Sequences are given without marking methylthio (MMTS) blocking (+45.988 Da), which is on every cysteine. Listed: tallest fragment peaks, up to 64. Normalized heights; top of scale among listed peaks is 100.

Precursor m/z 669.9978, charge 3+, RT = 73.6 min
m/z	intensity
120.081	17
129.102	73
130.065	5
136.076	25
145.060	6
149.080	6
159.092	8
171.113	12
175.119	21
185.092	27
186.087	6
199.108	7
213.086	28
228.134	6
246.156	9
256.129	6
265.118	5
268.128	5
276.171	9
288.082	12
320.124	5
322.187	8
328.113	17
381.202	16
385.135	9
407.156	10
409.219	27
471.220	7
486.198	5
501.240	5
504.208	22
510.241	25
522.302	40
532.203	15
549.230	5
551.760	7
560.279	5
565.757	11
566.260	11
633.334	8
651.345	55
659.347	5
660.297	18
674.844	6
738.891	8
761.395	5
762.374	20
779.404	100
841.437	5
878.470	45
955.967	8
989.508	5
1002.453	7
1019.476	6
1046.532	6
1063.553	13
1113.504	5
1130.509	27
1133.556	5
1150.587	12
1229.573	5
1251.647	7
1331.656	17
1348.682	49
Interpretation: PDDGFKPTSGQVQELSFR
Assignment confidence: 0.99
Alternatives: none
Modified residues: none; Molecular formula: C88H134N24O30; Intensity explained: 77%; Cleavages seen: 16 of 17; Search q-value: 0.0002; Protein match: Uncharacterized protein (AXG93_399s1250, A0A176WL04); Protein positions: 437-454; Species: Marchantia polymorpha; Observed mass: 2006.972 Da; Order taken from the database: P7-T8
Fragment assignments:
120.081	17	Imm-F
129.102	73	?
130.065	5	?
136.076	25	?
145.060	6	SG internal
149.080	6	?
159.092	8	?
171.113	12	PT-CO internal
175.119	21	y1
185.092	27	a2
186.087	6	GQ internal
199.108	7	PT internal
213.086	28	b2
228.134	6	QV internal
246.156	9	?
256.129	6	?
265.118	5	?
268.128	5	?
276.171	9	FK internal
288.082	12	DDG internal
320.124	5	DGF internal
322.187	8	y2
328.113	17	b3
381.202	16	y6-H2O++
385.135	9	b4
407.156	10	?
409.219	27	y3
471.220	7	PTSGQ internal
486.198	5	?
501.240	5	?
504.208	22	a5
510.241	25	?
522.302	40	y4
532.203	15	b5
549.230	5	?
551.760	7	?
560.279	5	?
565.757	11	b11++
566.260	11	b11++ iso1
633.334	8	y5-H2O
651.345	55	y5
659.347	5	?
660.297	18	b6
674.844	6	y12++
738.891	8	y13++
761.395	5	y6-H2O
762.374	20	y6-NH3
779.404	100	y6
841.437	5	?
878.470	45	y7
955.967	8	y17++
989.508	5	y8-NH3
1002.453	7	b10
1019.476	6	?
1046.532	6	y9-NH3
1063.553	13	y9
1113.504	5	?
1130.509	27	b11
1133.556	5	y10-NH3
1150.587	12	y10
1229.573	5	b12
1251.647	7	?
1331.656	17	y12-NH3
1348.682	49	y12

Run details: Sample species: Marchantia polymorpha. Peptides were produced with trypsin as the protease. Fragmentation: HCD; instrument: Orbitrap Exploris 480.